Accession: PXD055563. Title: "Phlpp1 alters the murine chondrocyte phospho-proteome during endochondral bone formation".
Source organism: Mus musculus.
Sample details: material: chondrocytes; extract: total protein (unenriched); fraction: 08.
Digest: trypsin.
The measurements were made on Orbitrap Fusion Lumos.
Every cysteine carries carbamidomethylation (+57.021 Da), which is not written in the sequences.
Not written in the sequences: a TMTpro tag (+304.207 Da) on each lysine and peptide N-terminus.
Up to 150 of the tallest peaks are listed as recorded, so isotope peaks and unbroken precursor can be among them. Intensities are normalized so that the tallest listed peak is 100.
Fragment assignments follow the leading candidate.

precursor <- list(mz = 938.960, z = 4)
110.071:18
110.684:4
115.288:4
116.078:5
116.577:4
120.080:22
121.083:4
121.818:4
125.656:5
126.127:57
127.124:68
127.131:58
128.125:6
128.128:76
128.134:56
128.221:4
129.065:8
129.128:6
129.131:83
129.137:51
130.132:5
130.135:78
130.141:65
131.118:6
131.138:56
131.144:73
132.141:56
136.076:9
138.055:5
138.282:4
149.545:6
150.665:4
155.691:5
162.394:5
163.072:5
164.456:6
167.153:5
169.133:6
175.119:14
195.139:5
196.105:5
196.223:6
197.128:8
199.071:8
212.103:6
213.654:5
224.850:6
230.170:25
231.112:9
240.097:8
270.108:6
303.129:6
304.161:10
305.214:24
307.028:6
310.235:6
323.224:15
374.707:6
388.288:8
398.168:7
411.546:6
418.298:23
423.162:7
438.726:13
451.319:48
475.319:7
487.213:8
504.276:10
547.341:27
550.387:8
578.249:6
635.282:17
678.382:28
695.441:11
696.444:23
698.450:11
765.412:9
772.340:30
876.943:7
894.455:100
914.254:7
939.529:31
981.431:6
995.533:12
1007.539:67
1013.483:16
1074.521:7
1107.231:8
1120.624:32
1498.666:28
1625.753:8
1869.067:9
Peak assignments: 175.119 y1 +R | 304.161 y2 +E | 635.282 y5 +AME | 772.340 y6 +H | 1013.483 y8 +LQ | 1498.666 y13 | 418.298 b1 +L | 547.341 b2 +E | 678.382 b3 +M | 765.412 b4 +S | 894.455 b5 +E | 1007.539 b6 +L | 1120.624 b7 +L | 129.065 internal AG | 303.129 internal SSQ | 110.071 imm H | 120.080 imm F | 305.214 tag ion | 126.127 reporter ion | 127.124 reporter ion | 127.131 reporter ion | 128.125 reporter ion | 128.128 reporter ion | 128.134 reporter ion | 129.128 reporter ion | 129.131 reporter ion | 129.137 reporter ion | 130.132 reporter ion | 130.135 reporter ion | 130.141 reporter ion | 131.138 reporter ion | 131.144 reporter ion | 132.141 reporter ion | 121.083 imm F 13C
Shortlist:
1. LEMSELLLQQFSSQSSAAGGNEQLQHAMEER [probable]
Calculated monoisotopic mass: 3751.8106 Da
Bond coverage: 13 of 30
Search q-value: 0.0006
Protein match: Golgin subfamily A member 2 (Golga2, Q921M4)
Protein positions: 342-372
Observed mass: 3751.811 Da
Order not shown by the fragments: L8-A18, G19-Q23, L24-Q25, A27-E29